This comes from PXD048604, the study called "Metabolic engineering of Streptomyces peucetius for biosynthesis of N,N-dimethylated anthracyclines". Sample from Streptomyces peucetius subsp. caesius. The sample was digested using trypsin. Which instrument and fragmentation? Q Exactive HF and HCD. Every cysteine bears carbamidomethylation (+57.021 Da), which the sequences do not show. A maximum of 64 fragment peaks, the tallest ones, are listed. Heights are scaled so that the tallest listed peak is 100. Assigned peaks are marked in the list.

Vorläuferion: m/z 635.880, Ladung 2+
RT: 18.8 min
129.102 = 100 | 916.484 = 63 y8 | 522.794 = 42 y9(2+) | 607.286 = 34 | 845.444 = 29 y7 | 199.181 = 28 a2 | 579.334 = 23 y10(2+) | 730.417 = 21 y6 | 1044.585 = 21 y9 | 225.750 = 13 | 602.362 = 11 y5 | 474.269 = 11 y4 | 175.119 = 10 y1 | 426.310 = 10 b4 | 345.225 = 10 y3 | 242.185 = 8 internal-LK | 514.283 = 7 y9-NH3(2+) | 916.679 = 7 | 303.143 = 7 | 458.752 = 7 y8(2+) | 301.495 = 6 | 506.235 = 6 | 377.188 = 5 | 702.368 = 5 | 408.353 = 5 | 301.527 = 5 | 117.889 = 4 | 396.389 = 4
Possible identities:
  LLKADQKEAVR (very high)
Chemical formula: C55H99N17O17
Theoretical neutral mass: 1269.7405 Da
Intensity explained: 60%
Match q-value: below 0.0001
Precursor neutral mass: 1269.745 Da
Order not fixed by the main ion series: A9-V10